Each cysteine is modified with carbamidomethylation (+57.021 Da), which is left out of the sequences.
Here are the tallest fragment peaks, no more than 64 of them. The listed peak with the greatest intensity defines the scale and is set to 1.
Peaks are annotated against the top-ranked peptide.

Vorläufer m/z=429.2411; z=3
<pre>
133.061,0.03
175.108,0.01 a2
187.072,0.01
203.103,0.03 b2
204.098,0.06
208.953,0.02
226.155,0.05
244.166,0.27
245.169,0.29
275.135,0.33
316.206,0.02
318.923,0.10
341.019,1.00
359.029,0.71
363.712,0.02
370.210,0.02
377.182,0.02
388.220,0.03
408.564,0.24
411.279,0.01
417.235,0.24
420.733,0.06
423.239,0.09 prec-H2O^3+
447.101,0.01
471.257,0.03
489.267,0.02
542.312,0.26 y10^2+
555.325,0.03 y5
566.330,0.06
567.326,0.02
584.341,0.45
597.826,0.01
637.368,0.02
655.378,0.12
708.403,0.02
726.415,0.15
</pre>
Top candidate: TTTSNLIGHTLK
How sure: 0.60
Other possibilities: something else 0.40

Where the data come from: Species: Staphylococcus aureus. Recorded for this sample: strain: USA300 JE2; material: cells; medium: tryptic soy agar with 100 mM MgCl2; time: 24 h growth; extract: streptavidin enrichment of probe-labelled proteins. Protease used: trypsin. MS2 spectra: CID, acquired on LTQ Orbitrap.